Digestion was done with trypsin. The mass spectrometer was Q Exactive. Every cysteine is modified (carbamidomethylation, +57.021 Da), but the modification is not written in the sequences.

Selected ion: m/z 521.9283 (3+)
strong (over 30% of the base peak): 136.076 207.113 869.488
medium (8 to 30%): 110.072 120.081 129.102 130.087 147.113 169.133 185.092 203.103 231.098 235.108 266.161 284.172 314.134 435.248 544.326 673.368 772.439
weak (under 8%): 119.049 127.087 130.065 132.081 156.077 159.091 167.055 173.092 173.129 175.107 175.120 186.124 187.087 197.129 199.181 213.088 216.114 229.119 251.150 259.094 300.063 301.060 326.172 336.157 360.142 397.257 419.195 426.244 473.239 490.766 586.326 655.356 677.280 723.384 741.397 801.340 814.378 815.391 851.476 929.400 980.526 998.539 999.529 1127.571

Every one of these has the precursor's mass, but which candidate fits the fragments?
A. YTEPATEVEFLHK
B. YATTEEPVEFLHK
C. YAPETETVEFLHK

Candidate B, YATTEEPVEFLHK. Matching b and y ions: 6 for A, 12 for B and 7 for C.

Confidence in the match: high, 99%
Peak labels:
immonium H	110.072
immonium F	120.081
y1-H2O	129.102
y1-NH3	130.087
immonium Y	136.076
y1	147.113
internal-PV-CO	169.133
internal-AT	173.092
internal-TT-CO	175.107
internal-TT-H2O	185.092
internal-PV	197.129
internal-TT	203.103
a2	207.113
internal-TE-H2O	213.088
internal-VE	229.119
internal-TE	231.098
b2	235.108
internal-LH	251.150
internal-EE	259.094
y2-H2O	266.161
y2	284.172
internal-EPV	326.172
b3	336.157
internal-TEE	360.142
y3	397.257
b4-H2O	419.195
y7-H2O++	426.244
y7++	435.248
internal-PVEF	473.239
y8-H2O++	490.766
y4	544.326
internal-PVEFL	586.326
y5-H2O	655.356
y5	673.368
b6-H2O	677.280
internal-PVEFLH	723.384
y6	772.439
y7-H2O	851.476
y7	869.488
y8-H2O	980.526
y8	998.539
y9	1127.571